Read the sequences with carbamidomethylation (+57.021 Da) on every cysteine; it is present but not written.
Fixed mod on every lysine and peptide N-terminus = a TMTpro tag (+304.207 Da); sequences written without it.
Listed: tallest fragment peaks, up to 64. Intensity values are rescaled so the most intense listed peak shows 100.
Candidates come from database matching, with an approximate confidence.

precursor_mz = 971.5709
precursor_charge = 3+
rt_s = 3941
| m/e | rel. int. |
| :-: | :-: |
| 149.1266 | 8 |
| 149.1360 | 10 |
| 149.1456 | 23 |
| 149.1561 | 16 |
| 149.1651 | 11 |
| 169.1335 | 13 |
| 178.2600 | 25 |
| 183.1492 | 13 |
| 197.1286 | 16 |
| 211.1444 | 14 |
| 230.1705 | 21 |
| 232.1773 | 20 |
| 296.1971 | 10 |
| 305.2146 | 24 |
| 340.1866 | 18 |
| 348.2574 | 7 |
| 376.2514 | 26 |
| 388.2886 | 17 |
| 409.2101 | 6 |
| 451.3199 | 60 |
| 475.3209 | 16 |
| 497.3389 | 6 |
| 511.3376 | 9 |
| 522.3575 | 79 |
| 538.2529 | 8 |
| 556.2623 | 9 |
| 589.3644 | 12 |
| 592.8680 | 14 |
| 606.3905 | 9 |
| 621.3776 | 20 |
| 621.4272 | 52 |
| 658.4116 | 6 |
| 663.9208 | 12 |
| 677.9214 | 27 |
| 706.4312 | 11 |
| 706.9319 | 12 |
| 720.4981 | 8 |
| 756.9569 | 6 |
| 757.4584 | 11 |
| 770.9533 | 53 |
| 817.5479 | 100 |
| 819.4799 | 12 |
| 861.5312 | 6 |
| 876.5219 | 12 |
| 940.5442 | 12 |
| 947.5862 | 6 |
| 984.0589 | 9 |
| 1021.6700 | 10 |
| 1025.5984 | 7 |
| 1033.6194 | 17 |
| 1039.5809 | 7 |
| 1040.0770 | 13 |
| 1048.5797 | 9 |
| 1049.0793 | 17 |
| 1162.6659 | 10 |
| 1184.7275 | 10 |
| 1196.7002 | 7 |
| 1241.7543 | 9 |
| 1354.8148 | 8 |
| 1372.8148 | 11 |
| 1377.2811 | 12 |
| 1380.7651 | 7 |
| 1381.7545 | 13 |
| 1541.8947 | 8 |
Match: AVNKYGIGEPLESEPVVAK [confident]
Monoisotopic mass: 2911.6840 Da | Precursor mass error: +2.3 ppm | Backbone bonds with an ion: 18 of 18 | Protein's organism: Mus musculus | Neutral mass: 2911.691 Da | Order taken from the database: none
What each peak is: 451.32 y1 | 522.36 y2 | 621.43 y3 | 720.50 y4 | 817.55 y5 | 1033.62 y7 | 1162.67 y8 | 376.25 b1 | 475.32 b2 | 589.36 b3 | 1021.67 b4 | 511.34 b4^2 | 1184.73 b5 | 592.87 b5^2 | 1241.75 b6 | 621.38 b6^2 | 677.92 b7^2 | 706.43 b8^2 | 770.95 b9^2 | 819.48 b10^2 | 940.54 b12^2 | 984.06 b13^2 | 1048.58 b14^2 | 1039.58 b14-H2O^2 | 1040.08 b14-NH3^2 | 348.26 a1 | 169.13 int. PV-CO | 183.15 int. PL-CO | 197.13 int. PV | 211.14 int. PL | 296.20 int. PVV | 340.19 int. EPL | 556.26 int. PLESE | 305.21 whole tag | 706.93 b8^2 isotope | 1049.08 b14^2 isotope

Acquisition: Species: Mus musculus. The digestion used trypsin. How were the spectra acquired? On Orbitrap Fusion Lumos, using HCD.